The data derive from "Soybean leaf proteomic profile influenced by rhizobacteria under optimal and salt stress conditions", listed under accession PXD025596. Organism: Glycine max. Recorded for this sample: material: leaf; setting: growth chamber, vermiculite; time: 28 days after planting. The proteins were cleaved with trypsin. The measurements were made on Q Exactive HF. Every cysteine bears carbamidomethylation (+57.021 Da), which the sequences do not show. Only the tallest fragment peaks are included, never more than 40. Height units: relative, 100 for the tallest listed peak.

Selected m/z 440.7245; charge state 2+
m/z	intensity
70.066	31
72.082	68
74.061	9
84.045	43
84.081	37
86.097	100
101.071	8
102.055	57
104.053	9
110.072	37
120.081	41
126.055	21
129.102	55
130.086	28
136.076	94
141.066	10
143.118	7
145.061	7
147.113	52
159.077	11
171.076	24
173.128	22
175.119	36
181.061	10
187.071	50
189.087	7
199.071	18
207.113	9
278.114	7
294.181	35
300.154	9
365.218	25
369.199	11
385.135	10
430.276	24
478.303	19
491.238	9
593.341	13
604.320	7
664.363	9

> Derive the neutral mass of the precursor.
879.434 Da; that is (m/z − 1.00728) times 2.

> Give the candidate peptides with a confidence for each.
ESGELAFK (confident, 99%)

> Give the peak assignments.
* 147.113 = y1
* 294.181 = y2
* 365.218 = y3
* 478.303 = y4
* 664.363 = y6
* 129.102 = y1-H2O
* 130.086 = y1-NH3
* 199.071 = b2-H2O
* 385.135 = b4-H2O
* 102.055 = a1
* 189.087 = a2
* 300.154 = internal-GEL
* 84.045 = imm. E-H2O
* 84.081 = imm. K-NH3
* 86.097 = imm. L/I
* 120.081 = imm. F

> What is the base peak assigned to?
m/z 86.097, ion imm. L/I, the immonium ion of leucine or isoleucine.